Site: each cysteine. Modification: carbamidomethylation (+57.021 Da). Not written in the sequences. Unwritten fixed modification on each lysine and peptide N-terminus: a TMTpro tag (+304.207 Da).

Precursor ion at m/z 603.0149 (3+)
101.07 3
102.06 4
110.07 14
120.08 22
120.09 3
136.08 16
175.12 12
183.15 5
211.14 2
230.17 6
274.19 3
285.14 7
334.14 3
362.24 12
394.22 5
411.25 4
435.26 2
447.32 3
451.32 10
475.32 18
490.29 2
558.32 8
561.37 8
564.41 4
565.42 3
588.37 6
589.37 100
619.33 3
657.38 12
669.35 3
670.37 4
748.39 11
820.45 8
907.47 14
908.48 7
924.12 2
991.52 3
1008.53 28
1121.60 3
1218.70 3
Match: GLNPLTSYVFHVR
Certainty: 0.99
Mods: only the fixed ones | Formula: C78[13C]7H132N20[15N]2O21 | Matched intensity: 75% | Bond coverage: 11 of 12 | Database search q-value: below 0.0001 | Organism: Mus musculus | Observed mass: 1806.023 Da | Stretches of unproven order: T6-S7
Explained peaks:
| m/z | ion |
|---|---|
| 589.37 | b3 |
| 1008.53 | y8 |
| 120.08 | F immonium |
| 475.32 | b2 |
| 136.08 | Y immonium |
| 110.07 | H immonium |
| 362.24 | b1 |
| 657.38 | y5 |
| 175.12 | y1 |
| 820.45 | y6 |
| 558.32 | y4 |
| 561.37 | a3 |
| 285.14 | internal FH |
| 394.22 | y3-NH3 |
| 183.15 | internal PL-CO |
| 411.25 | y3 |
| 1121.60 | y9 |
| 447.32 | a2 |
| 274.19 | y2 |
| 211.14 | internal PL |

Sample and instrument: organism=Mus musculus. The proteins underwent trypsin digestion. Spectra were acquired on Orbitrap Fusion Lumos.